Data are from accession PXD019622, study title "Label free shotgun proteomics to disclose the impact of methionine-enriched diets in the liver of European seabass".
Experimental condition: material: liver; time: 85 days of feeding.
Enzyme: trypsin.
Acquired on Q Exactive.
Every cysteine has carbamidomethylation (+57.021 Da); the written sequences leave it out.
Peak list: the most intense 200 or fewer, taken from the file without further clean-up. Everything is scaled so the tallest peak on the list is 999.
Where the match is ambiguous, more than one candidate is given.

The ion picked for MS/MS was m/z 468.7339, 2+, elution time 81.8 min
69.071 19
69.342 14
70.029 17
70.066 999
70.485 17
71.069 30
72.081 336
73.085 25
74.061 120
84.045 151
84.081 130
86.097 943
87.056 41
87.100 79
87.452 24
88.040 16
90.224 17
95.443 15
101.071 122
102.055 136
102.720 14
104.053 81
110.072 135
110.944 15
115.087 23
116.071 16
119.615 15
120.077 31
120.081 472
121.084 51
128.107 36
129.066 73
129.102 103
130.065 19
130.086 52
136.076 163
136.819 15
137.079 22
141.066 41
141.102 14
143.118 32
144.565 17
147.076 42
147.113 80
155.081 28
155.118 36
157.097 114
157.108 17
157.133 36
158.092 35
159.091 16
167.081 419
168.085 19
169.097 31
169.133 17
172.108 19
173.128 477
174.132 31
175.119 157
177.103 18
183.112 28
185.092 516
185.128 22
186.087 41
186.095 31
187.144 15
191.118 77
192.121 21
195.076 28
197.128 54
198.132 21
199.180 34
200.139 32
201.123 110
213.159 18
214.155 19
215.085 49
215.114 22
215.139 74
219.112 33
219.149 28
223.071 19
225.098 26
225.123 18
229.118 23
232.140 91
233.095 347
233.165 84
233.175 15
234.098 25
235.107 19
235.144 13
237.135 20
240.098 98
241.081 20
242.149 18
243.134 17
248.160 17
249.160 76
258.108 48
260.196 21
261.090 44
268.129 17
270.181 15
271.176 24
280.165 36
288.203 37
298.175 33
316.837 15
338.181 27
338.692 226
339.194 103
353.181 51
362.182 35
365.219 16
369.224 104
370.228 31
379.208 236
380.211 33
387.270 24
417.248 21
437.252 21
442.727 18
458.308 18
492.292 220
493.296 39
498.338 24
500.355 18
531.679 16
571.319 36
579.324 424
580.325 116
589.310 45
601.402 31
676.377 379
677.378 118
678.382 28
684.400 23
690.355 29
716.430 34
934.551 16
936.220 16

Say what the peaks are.
175.119 y1, 232.140 y2, 379.208 y3, 492.292 y4, 579.324 y5, 676.377 y6, 338.692 y6 2+, 261.090 b2, 157.108 y1-H2O, 158.092 y1-NH3, 215.114 y2-NH3, 362.182 y3-NH3, 102.055 a1, 233.095 a2, 157.097 int PS-CO, 167.081 int PS-H2O, 173.128 int SL-CO, 183.112 int SL-H2O, 185.092 int PS, 201.123 int SL, 280.165 int PSL-H2O, 298.175 int PSL, 70.066 P immonium, 84.045 E-H2O immonium, 86.097 L/I immonium, 104.053 M immonium, 120.081 F immonium, 71.069 P immonium 13C, 87.100 L/I immonium 13C, 121.084 F immonium 13C, 168.085 int PS-H2O 13C, 174.132 int SL-CO 13C, 186.095 int PS 13C, 234.098 a2 13C, 339.194 y6 2+ 13C, 380.211 y3 13C, 493.296 y4 13C, 580.325 y5 13C, 677.378 y6 13C, 678.382 y6 13C2

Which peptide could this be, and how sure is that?
1. EMPSLFGR 99%

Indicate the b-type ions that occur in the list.
b2.

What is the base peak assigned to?
m/z 70.066: P immonium, the immonium ion of proline.

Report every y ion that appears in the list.
y1, y2, y3, y4, y5 and y6.

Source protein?
EH-domain containing 4 (ehd4, A0A8P4G462), residues 327 to 334.